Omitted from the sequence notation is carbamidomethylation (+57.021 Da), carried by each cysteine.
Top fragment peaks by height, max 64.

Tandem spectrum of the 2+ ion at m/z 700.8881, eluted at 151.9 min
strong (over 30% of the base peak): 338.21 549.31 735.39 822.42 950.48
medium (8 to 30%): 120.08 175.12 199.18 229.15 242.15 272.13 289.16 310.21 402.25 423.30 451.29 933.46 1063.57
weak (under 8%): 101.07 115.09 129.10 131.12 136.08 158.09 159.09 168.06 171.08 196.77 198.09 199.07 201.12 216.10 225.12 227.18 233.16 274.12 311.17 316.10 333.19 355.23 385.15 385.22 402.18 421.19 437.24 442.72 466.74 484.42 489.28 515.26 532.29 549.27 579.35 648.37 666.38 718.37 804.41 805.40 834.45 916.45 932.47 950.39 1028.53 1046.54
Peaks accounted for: 822.42 [y_6+]; 950.48 [y_7+]; 338.21 [b_3+]; 549.31 [y_4+]; 735.39 [y_5+]; 289.16 [y_2+]; 402.25 [y_3+]; 242.15 [internal LQ]; 933.46 [y_7-NH3+]; 175.12 [y_1+]; 451.29 [b_4+]; 1063.57 [y_8+]; 423.30 [a_4+]; 310.21 [a_3+]; 272.13 [y_2-NH3+]; 199.18 [internal LL-CO]; 120.08 [imm(F)]; 101.07 [imm(Q)]; 227.18 [internal LL]; 216.10 [internal QS]; 932.47 [y_7-H2O+]; 805.40 [y_6-NH3+]; 159.09 [imm(W)]; 648.37 [b_6-H2O+]; 225.12 [b_2+]; 198.09 [internal QS-H2O]; 666.38 [b_6+]; 274.12 [internal SW]; 355.23 [internal LLQ]; 421.19 [internal SWF]; 532.29 [y_8++]; 804.41 [y_6-H2O+]; 466.74 [y_7-H2O++]; 385.22 [y_3-NH3+]; 718.37 [y_5-NH3+]; 402.18 [internal QSW]; 579.35 [b_5+]; 515.26 [internal LQSW]; 1046.54 [y_8-NH3+]; 834.45 [b_7-H2O+]; 158.09 [y_1-NH3+]
Peptide call: (pyro)-QLLLQSWFINR
Confidence: very strong, 99%
Elemental formula: C67H101N17O16 | Monoisotopic mass: 1399.7612 Da | Share of listed intensity explained: 89% | From protein: ATP synthase subunit a (ATP6, A0A0A7BWL5) | Species: Dicentrarchus labrax | Residues the ladder does not order: Q1-L2

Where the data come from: The biological material was derived from Dicentrarchus labrax. The sample: material: liver; time: 85 days of feeding. Digestion of the proteins employed trypsin. The spectra were recorded on Q Exactive.